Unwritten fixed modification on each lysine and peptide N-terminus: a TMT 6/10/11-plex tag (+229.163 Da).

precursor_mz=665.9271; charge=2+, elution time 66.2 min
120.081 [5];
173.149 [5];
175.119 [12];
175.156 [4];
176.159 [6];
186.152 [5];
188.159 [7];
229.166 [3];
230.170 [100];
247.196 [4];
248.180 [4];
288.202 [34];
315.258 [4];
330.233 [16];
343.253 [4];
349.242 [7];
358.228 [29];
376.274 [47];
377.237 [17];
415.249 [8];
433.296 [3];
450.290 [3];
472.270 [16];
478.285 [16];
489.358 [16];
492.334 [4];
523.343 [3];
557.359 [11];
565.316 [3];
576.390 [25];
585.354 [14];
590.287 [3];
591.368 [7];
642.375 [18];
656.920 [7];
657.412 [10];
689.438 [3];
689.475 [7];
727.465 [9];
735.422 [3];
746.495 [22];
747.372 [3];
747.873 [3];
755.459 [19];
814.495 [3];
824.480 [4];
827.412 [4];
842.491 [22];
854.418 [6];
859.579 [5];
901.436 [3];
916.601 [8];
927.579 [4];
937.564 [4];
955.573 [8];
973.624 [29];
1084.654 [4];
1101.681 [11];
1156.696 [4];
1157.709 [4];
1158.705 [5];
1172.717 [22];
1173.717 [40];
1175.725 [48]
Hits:
- QGGLGLSIK [near certain]
Chemical formula: C54[13C]8H109N13[15N]2O16; Calculated mass: 1329.8386 Da; Error: +0.8 ppm; Intensity explained: 59%; Backbone bonds with an ion: 8 of 8; Measured neutral mass: 1329.840 Da; Order taken from the database: none
Peak labels: y1 = 376.27, y2 = 489.36, y3 = 576.39, y4 = 689.48, y5 = 746.50, y6 = 859.58, y7 = 916.60, y8 = 973.62, b1 = 358.23, b2 = 415.25, b3 = 472.27, b4 = 585.35, b5 = 642.38, b6 = 755.46, b7 = 842.49, b8 = 955.57, y7-NH3(2+) = 450.29, b7-H2O = 824.48, b8-H2O = 937.56, a1 = 330.23, a4 = 557.36, a6 = 727.47, a7 = 814.50, a8 = 927.58, precursor-H2O(2+) = 656.92, precursor-NH3(2+) = 657.41, cleaved tag = 230.17

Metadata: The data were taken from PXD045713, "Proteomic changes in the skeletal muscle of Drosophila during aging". Taxonomy: Drosophila melanogaster. Sample conditions: run type: fraction series; strain: w1118; material: thorax (skeletal muscle), male; mixed conditions: age 1 week and 8 weeks; fraction: 4. Protein digestion was performed with trypsin. Mass spectrometer: Orbitrap Fusion. Fragmentation method: HCD.